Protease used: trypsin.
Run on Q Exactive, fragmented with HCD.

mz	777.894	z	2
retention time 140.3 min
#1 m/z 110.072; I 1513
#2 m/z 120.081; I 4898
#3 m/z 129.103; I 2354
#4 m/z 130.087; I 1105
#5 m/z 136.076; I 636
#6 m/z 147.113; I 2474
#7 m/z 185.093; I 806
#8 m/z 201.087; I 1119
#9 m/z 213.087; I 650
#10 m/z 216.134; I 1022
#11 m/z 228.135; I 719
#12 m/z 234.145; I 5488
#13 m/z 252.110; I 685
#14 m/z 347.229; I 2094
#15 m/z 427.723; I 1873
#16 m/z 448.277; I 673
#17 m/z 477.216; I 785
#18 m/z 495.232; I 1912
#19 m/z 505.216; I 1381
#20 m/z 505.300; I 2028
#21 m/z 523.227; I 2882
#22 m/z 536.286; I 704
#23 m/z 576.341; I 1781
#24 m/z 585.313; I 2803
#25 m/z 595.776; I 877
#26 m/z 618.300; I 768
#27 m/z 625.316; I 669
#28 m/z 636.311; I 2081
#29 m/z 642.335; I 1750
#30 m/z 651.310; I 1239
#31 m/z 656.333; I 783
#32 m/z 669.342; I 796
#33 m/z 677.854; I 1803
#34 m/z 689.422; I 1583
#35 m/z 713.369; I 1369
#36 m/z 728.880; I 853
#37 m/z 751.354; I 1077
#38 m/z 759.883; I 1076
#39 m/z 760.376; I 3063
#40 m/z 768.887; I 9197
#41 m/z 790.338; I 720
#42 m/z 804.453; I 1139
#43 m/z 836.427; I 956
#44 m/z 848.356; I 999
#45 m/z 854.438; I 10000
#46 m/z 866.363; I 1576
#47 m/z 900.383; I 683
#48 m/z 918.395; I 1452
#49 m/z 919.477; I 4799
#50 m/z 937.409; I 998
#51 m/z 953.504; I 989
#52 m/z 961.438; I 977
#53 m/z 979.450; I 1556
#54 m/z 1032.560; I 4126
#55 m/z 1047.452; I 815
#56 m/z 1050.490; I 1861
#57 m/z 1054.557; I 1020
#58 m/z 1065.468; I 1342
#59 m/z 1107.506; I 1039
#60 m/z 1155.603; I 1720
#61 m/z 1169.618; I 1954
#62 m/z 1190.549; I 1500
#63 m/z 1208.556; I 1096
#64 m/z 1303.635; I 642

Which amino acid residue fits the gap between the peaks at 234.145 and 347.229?
The gap comes to 113.084. The residue that fits is leucine or isoleucine (L/I), residue mass 113.084.

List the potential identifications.
EAANHIDDIAGTLSK (confident)

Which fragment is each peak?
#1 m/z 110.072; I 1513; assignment immonium H
#2 m/z 120.081; I 4898; assignment n/a
#3 m/z 129.103; I 2354; assignment y1-H2O
#4 m/z 130.087; I 1105; assignment y1-NH3
#5 m/z 136.076; I 636; assignment n/a
#6 m/z 147.113; I 2474; assignment y1
#7 m/z 185.093; I 806; assignment n/a
#8 m/z 201.087; I 1119; assignment b2
#9 m/z 213.087; I 650; assignment n/a
#10 m/z 216.134; I 1022; assignment y2-H2O
#11 m/z 228.135; I 719; assignment n/a
#12 m/z 234.145; I 5488; assignment y2
#13 m/z 252.110; I 685; assignment int NH
#14 m/z 347.229; I 2094; assignment y3
#15 m/z 427.723; I 1873; assignment n/a
#16 m/z 448.277; I 673; assignment y4
#17 m/z 477.216; I 785; assignment n/a
#18 m/z 495.232; I 1912; assignment a5
#19 m/z 505.216; I 1381; assignment b5-H2O
#20 m/z 505.300; I 2028; assignment y5
#21 m/z 523.227; I 2882; assignment b5
#22 m/z 536.286; I 704; assignment n/a
#23 m/z 576.341; I 1781; assignment y6
#24 m/z 585.313; I 2803; assignment y11++
#25 m/z 595.776; I 877; assignment b12-H2O++
#26 m/z 618.300; I 768; assignment b6-H2O
#27 m/z 625.316; I 669; assignment n/a
#28 m/z 636.311; I 2081; assignment b6
#29 m/z 642.335; I 1750; assignment y12++
#30 m/z 651.310; I 1239; assignment n/a
#31 m/z 656.333; I 783; assignment n/a
#32 m/z 669.342; I 796; assignment y13-NH3++
#33 m/z 677.854; I 1803; assignment y13++
#34 m/z 689.422; I 1583; assignment y7
#35 m/z 713.369; I 1369; assignment y14++
#36 m/z 728.880; I 853; assignment n/a
#37 m/z 751.354; I 1077; assignment n/a
#38 m/z 759.883; I 1076; assignment n/a
#39 m/z 760.376; I 3063; assignment n/a
#40 m/z 768.887; I 9197; assignment p-H2O++
#41 m/z 790.338; I 720; assignment n/a
#42 m/z 804.453; I 1139; assignment y8
#43 m/z 836.427; I 956; assignment n/a
#44 m/z 848.356; I 999; assignment b8-H2O
#45 m/z 854.438; I 10000; assignment n/a
#46 m/z 866.363; I 1576; assignment b8
#47 m/z 900.383; I 683; assignment n/a
#48 m/z 918.395; I 1452; assignment n/a
#49 m/z 919.477; I 4799; assignment y9
#50 m/z 937.409; I 998; assignment n/a
#51 m/z 953.504; I 989; assignment n/a
#52 m/z 961.438; I 977; assignment b9-H2O
#53 m/z 979.450; I 1556; assignment b9
#54 m/z 1032.560; I 4126; assignment y10
#55 m/z 1047.452; I 815; assignment n/a
#56 m/z 1050.490; I 1861; assignment b10
#57 m/z 1054.557; I 1020; assignment n/a
#58 m/z 1065.468; I 1342; assignment n/a
#59 m/z 1107.506; I 1039; assignment b11
#60 m/z 1155.603; I 1720; assignment n/a
#61 m/z 1169.618; I 1954; assignment y11
#62 m/z 1190.549; I 1500; assignment b12-H2O
#63 m/z 1208.556; I 1096; assignment b12
#64 m/z 1303.635; I 642; assignment b13-H2O

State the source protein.
Hemoglobin subunit alpha-A (HBAA, P01994, Gallus gallus), residues 69 to 83 (shared; other genes: 1).

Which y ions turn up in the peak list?
y1, y2, y3, y4, y5, y6, y7, y8, y9, y10, y11, y12, y13 and y14.

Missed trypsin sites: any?
No site was missed.

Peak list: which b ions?
b2, b5, b6, b8, b9, b10, b11 and b12.